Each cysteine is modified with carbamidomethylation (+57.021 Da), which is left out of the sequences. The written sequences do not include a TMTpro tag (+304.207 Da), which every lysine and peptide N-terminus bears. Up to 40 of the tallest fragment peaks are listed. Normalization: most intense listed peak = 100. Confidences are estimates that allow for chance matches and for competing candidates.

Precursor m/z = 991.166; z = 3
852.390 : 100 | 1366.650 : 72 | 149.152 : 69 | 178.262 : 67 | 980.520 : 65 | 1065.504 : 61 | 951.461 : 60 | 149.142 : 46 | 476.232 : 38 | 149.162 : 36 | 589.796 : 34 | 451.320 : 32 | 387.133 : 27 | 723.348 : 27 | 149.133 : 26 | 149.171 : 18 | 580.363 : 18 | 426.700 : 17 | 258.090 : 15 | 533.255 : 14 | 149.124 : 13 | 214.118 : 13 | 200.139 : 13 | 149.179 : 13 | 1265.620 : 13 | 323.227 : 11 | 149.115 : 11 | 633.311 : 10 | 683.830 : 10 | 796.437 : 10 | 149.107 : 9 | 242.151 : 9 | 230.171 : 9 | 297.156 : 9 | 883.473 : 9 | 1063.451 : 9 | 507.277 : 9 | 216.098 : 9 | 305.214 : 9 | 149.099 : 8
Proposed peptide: DSSEEVNLSQIVPCEPSSEEK
Estimated confidence: 99%
Chemical formula: C112[13C]14H205N27[15N]4O48S | Share of listed intensity explained: 54% | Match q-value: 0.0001 | Protein match: Spartin (Spart, Q8R1X6) | Observed mass: 2970.476 Da
Fragment annotation: 214.12 VN internal, 216.10 SQ internal, 242.15 QI internal, 258.09 PC internal, 305.21 intact tag, 387.13 PCE internal, 451.32 y(1), 507.28 b(2), 580.36 y(2), 683.83 y(9)++, 723.35 b(4), 796.44 y(4), 852.39 b(5), 883.47 y(5), 951.46 b(6), 980.52 y(6), 1065.50 b(7), 1265.62 b(9), 1366.65 y(9)

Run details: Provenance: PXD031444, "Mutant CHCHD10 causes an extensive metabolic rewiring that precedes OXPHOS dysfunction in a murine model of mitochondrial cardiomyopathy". The sample originates from Mus musculus. Protein cleavage by trypsin. Instrument: Orbitrap Fusion Lumos, HCD.